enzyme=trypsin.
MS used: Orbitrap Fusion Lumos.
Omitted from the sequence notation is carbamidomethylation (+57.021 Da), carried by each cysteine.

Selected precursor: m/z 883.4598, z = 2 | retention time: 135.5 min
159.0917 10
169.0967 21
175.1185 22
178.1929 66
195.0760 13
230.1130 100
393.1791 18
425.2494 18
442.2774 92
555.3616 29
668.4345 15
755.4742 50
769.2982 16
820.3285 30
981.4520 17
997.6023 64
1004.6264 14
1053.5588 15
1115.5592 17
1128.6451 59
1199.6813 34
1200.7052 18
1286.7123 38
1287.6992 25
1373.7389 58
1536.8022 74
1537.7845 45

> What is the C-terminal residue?
R (arginine).

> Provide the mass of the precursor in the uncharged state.
It comes to 1764.905 Da, via (m/z − 1.00728) × 2.

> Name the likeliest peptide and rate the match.
1. TQYSSAMLESLLPGIR [secure, 99%]

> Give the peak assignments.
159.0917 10 none
169.0967 21 none
175.1185 22 y1
178.1929 66 none
195.0760 13 none
230.1130 100 b2
393.1791 18 b3
425.2494 18 y4-NH3
442.2774 92 y4
555.3616 29 y5
668.4345 15 y6
755.4742 50 y7
769.2982 16 none
820.3285 30 none
981.4520 17 none
997.6023 64 y9
1004.6264 14 none
1053.5588 15 none
1115.5592 17 none
1128.6451 59 y10
1199.6813 34 y11
1200.7052 18 none
1286.7123 38 y12
1287.6992 25 none
1373.7389 58 y13
1536.8022 74 y14
1537.7845 45 none

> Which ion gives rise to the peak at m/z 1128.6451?
The peak at m/z 1128.6451 belongs to y10, i.e. the last 10 residues (MLESLLPGIR), charge 1+.

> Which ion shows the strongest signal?
That peak, m/z 230.1130, is b2: the first 2 residues (TQ), charge 1+.

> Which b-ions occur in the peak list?
b2 and b3.